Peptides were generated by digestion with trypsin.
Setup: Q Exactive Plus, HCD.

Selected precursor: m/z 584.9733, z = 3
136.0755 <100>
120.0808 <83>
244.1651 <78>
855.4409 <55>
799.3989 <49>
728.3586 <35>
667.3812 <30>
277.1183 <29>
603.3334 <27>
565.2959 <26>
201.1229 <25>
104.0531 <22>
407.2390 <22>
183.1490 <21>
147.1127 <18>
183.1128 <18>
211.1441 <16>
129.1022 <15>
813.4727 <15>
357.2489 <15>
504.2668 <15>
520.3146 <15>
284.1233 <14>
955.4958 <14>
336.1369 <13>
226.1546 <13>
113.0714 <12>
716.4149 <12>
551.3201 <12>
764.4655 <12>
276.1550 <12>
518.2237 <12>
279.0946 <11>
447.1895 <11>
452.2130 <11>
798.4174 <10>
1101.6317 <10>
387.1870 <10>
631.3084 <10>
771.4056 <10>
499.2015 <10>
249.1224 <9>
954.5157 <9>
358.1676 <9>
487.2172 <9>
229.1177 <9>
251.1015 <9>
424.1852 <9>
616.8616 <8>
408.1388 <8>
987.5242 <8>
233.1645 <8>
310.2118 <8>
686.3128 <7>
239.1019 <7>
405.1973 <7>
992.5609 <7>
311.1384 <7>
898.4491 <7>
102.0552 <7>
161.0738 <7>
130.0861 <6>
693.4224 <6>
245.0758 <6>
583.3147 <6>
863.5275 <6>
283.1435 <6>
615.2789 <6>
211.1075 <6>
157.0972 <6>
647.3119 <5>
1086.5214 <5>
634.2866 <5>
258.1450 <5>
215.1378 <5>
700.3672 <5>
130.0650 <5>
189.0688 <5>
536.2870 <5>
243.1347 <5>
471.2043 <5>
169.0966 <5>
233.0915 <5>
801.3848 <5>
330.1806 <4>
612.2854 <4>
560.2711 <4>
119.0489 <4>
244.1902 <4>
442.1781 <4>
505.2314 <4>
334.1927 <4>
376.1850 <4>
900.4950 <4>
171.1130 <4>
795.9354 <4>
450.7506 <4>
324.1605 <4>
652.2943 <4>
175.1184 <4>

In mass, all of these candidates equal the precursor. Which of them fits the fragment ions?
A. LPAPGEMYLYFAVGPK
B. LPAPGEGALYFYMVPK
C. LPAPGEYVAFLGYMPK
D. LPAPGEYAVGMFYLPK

Choose D, LPAPGEYAVGMFYLPK.

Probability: 0.99
Peak annotations: {"147.1127": "y1", "244.1651": "y2", "357.2489": "y3", "520.3146": "y4", "667.3812": "y5", "334.1927": "y5 2+", "798.4174": "y6", "855.4409": "y7", "954.5157": "y8", "211.1441": "b2", "565.2959": "b6", "728.3586": "b7", "799.3989": "b8", "955.4958": "b10", "1086.5214": "b11", "129.1022": "y1-H2O", "130.0861": "y1-NH3", "226.1546": "y2-H2O", "183.1490": "a2", "700.3672": "a7", "771.4056": "a8", "157.0972": "internal VG", "161.0738": "internal GM-CO", "169.0966": "internal PA", "171.1130": "internal AV", "189.0688": "internal GM", "283.1435": "internal FY-CO", "284.1233": "internal PGE", "311.1384": "internal FY", "336.1369": "internal GMF", "442.1781": "internal MFY", "447.1895": "internal PGEY", "452.2130": "internal PAPGE", "499.2015": "internal GMFY", "518.2237": "internal PGEYA", "615.2789": "internal PAPGEY", "102.0552": "imm E", "104.0531": "imm M", "120.0808": "imm F", "136.0755": "imm Y"}
Probably co-isolated: EVFEFLSSPIVVEEK/3 at m/z 584.64, with b2 229.1177, y2 276.1550, b3 376.1850, y3 405.1973, y4 504.2668, b4 505.2314, y5 603.3334, b5 652.2943, y6 716.4149, y7 813.4727